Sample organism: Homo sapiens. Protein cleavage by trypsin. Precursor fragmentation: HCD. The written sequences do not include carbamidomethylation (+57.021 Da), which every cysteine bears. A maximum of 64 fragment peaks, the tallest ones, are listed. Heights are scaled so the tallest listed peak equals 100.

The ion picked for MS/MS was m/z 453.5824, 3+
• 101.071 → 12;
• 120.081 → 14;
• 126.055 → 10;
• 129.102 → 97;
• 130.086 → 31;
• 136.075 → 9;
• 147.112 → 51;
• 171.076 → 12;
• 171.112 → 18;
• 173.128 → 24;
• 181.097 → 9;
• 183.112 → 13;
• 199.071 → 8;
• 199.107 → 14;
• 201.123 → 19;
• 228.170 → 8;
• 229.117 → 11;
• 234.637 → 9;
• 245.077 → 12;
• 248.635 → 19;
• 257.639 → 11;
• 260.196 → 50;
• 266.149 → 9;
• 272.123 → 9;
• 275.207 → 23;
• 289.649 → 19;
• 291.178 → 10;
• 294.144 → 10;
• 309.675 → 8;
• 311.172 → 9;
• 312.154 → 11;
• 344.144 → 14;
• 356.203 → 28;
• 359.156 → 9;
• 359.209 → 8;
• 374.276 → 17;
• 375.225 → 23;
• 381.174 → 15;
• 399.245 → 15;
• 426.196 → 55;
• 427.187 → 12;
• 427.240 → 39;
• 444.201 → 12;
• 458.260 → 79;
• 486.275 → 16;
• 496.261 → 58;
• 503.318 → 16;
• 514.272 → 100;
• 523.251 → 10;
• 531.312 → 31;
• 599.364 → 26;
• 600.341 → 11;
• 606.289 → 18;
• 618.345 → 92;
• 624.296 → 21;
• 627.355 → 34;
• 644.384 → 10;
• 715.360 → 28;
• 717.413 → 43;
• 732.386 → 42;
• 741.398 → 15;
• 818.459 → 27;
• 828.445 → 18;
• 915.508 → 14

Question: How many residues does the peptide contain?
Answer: The peptide has 13 residues.

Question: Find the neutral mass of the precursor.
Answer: Neutral mass = 3 × (m/z − 1.00728) = 1357.725 Da.

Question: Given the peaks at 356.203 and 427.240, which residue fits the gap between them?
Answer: Gap 71.037: alanine (A), residue mass 71.037.

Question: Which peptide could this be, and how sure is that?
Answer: RAQASLNSGVDLK
Conf.: 99%

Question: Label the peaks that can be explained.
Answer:
| m/z | ion |
|---|---|
| 514.272 | b5 |
| 129.102 | y1-18 |
| 618.345 | y6 |
| 496.261 | b5-18 |
| 147.112 | y1 |
| 260.196 | y2 |
| 732.386 | y7 |
| 427.240 | b4 |
| 627.355 | b6 |
| 531.312 | y5 |
| 130.086 | y1-17 |
| 356.203 | b3 |
| 715.360 | y7-17 |
| 599.364 | a6 |
| 173.128 | int(SL-28) |
| 375.225 | y3 |
| 201.123 | int(SL) |
| 248.635 | b5-18^2 |
| 486.275 | a5 |
| 399.245 | a4 |
| 741.398 | b7 |
| 183.112 | int(SL-18) |
| 101.071 | immonium Q |
| 257.639 | b5^2 |
| 229.117 | int(DL) |
| 272.123 | int(GVD) |
| 359.156 | int(SGVD) |
| 309.675 | y6^2 |
Probable co-eluting peptide: QSLDPTVDEVKK [z=3] - y2 275.207, y3 374.276, y4 503.318, y6 717.413, y7 818.459, y8 915.508